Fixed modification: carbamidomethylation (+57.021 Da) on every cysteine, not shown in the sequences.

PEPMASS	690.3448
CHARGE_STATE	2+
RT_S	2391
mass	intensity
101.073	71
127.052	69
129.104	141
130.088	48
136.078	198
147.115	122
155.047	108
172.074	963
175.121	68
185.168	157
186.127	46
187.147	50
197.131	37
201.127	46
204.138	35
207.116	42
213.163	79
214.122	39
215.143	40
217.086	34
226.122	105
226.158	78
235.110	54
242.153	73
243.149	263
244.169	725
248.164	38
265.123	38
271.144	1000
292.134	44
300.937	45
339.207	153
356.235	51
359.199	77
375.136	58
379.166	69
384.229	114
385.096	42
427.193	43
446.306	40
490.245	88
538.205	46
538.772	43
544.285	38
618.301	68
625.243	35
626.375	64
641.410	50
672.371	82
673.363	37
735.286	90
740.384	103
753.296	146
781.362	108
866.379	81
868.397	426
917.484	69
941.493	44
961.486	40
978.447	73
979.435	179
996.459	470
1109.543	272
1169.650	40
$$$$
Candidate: GNVIQSYQMDPK
Assignment confidence: very high, 99%
Monoisotopic mass: 1378.6551 Da | Error: +14.4 ppm | Explained intensity: 75% | From protein: MFS transporter (RAK27_15415, A0AAW9JWN6)
Annotated peaks:
101.073  immonium Q
129.104  y1-H2O
130.088  y1-NH3
136.078  immonium Y
147.115  y1
155.047  b2-NH3
172.074  b2
185.168  internal-VI-CO
186.127  internal-NV-CO
213.163  internal-VI
214.122  internal-NV
226.158  y2-H2O
242.153  internal-IQ
243.149  a3
244.169  y2
271.144  b3
292.134  internal-YQ
356.235  a4
359.199  y3
375.136  internal-QMD
379.166  internal-QSY
384.229  b4
538.205  internal-YQMD
618.301  y5
781.362  y6
868.397  y7
978.447  y8-H2O
979.435  y8-NH3
996.459  y8
1109.543  y9

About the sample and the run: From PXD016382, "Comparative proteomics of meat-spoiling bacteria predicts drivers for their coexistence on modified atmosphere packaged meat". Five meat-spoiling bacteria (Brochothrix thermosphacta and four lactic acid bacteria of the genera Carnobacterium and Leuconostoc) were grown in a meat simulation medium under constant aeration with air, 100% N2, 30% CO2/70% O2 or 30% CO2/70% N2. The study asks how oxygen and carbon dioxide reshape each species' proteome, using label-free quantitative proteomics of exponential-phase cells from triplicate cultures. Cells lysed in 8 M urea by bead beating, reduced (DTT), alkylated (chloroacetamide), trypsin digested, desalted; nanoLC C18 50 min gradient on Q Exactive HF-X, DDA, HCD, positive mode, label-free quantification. Sample details: material: bacterial cells; medium: meat simulation medium; time: exponential growth phase. Proteins were cut into peptides with trypsin. The measurements used Q Exactive HF-X as the mass spectrometer and HCD for fragmentation.